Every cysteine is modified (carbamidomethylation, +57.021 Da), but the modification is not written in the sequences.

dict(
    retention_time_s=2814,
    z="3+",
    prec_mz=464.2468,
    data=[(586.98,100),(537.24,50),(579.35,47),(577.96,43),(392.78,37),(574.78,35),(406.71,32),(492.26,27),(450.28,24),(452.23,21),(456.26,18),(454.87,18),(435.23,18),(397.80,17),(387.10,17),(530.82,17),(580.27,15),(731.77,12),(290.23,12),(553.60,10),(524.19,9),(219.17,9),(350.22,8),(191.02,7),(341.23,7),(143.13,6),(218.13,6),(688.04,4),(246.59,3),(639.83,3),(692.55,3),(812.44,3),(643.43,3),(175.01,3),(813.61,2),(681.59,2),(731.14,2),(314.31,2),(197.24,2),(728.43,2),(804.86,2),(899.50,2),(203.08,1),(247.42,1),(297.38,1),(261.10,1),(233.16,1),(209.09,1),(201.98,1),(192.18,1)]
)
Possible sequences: {"SMLRGGPLSGPYR": "99%"}
Modifications: none
Chemical formula: C60H99N19O17S
Theoretical neutral mass: 1389.7187 Da
Precursor mass error: -0.1 ppm
Intensity explained: 61%
Backbone bonds with an ion: 7 of 12
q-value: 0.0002
Order taken from the database: S1-M2, L3-R4, G5-P7, P11-Y12
Peak assignments:
y11^2	586.98
y5	579.35
y11-18^2	577.96
b8^2	406.71
y4	492.26
b9^2	450.28
y9^2	452.23
y3	435.23
b8-18^2	397.80
y5 13C	580.27
y5^2	290.23
b2	219.17
b7^2	350.22
a2	191.02
b7-18^2	341.23
y3^2	218.13
y4^2	246.59
y6	692.55
b8	812.44
y12-18^2	643.43
y1	175.01
b3-18	314.31
b9	899.50

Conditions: The runs appear to be MaxQuant result tables from an Orbitrap Elite acquisition labelled 'Sol', possibly a soluble fraction, numbered 2 to 6. Digestion of the proteins employed trypsin. Fragment masses are of low resolution, good to about 0.5 m/z.